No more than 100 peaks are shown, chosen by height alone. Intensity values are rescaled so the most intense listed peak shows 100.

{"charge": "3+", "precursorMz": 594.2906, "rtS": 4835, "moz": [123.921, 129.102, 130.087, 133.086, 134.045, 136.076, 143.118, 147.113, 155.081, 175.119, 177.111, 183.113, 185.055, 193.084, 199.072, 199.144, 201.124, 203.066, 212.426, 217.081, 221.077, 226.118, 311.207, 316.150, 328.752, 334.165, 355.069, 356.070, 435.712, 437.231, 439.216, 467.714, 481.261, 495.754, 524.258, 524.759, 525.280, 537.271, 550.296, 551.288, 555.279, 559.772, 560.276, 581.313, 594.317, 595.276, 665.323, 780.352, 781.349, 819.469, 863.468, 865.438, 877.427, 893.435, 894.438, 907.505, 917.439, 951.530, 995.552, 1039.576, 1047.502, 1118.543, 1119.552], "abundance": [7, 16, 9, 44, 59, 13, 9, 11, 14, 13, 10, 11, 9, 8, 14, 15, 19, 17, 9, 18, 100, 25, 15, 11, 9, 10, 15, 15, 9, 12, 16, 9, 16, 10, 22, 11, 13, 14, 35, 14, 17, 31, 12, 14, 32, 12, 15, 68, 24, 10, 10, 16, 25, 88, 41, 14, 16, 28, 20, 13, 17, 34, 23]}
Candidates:
* AVEHLDDLPGALSELSD - 99%
PTMs: none | Chemical formula: C76H121N19O30 | Calculated monoisotopic mass: 1779.8527 Da | Precursor mass error: -1.5 ppm | Explained intensity: 60% | Bonds covered: 10 of 16 | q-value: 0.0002 | Measured neutral mass: 1779.850 Da | Cleavage: one end was not made by the enzyme
Peaks accounted for: 134.045 y1 | 221.077 y2 | 334.165 y3 | 550.296 b5 | 665.323 b6 | 780.352 b7 | 893.435 b8 | 495.754 b9^2 | 1047.502 b10 | 524.258 b10^2 | 1118.543 b11 | 559.772 b11^2 | 203.066 y2-H2O | 316.150 y3-H2O | 143.118 a2 | 865.438 a8 | 155.081 PG internal | 183.113 LS-H2O internal | 199.072 SE-H2O internal | 201.124 LS internal | 217.081 SE internal | 226.118 PGA internal | 555.279 PGALSE internal | 524.759 b10^2 isotope | 560.276 b11^2 isotope | 781.349 b7 isotope | 894.438 b8 isotope | 1119.552 b11 isotope

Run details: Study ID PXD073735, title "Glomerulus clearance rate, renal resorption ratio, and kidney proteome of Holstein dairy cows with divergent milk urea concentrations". Derived from Bos taurus. Conditions of this sample: strain: German Holstein; material: kidney cortex and medulla; medium: total mixed ration, 15% crude protein. Peptides were generated by digestion with trypsin. Run on Q Exactive HF.